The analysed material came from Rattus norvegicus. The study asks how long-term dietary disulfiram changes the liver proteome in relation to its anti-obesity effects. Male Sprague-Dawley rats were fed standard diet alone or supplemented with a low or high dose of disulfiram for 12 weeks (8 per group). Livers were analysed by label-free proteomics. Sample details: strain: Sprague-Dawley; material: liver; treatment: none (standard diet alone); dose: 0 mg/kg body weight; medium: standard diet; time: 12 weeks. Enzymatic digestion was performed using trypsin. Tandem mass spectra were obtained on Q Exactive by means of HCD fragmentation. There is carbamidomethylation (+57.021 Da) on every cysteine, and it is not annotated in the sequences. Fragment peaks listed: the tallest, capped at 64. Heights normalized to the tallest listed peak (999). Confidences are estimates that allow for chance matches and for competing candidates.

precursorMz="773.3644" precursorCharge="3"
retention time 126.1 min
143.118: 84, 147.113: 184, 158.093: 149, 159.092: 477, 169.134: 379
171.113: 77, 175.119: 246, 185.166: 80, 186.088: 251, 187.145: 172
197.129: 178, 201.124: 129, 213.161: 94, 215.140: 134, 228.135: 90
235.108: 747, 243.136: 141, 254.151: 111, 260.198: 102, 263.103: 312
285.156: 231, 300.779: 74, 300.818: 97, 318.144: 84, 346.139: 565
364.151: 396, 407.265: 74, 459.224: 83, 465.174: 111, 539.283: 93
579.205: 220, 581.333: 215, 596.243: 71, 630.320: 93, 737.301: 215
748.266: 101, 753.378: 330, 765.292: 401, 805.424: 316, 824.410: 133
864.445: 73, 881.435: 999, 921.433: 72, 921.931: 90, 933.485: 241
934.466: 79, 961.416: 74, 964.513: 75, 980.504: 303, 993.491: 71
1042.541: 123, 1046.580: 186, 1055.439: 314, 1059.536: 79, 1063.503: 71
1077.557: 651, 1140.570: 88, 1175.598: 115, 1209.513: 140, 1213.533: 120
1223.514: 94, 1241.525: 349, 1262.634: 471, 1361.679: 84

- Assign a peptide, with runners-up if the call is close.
  1) N[+0.9840]FTIPDHDNWPVGAGDSSFIK, probability 0.98

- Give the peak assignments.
  147.113 is y1, 159.092 is Imm-W, 169.134 is int(PV-CO), 186.088 is int(GAG), 187.145 is int(TI-CO), 197.129 is int(PV), 215.140 is int(TI), 228.135 is int(VGA), 235.108 is a2, 254.151 is int(PVG), 260.198 is y2, 263.103 is b2, 285.156 is int(VGAG), 346.139 is b3-H2O, 364.151 is b3, 407.265 is y3, 459.224 is b4-H2O, 465.174 is int(PDHD), 539.283 is y11(2+), 581.333 is y5, 753.378 is y7, 765.292 is int(PDHDNW), 824.410 is y8, 881.435 is y9, 921.433 is y17(2+), 921.931 is y17(2+) iso1, 980.504 is y10, 1055.439 is b9, 1059.536 is y11-H2O, 1077.557 is y11, 1213.533 is a10, 1223.514 is b10-H2O, 1241.525 is b10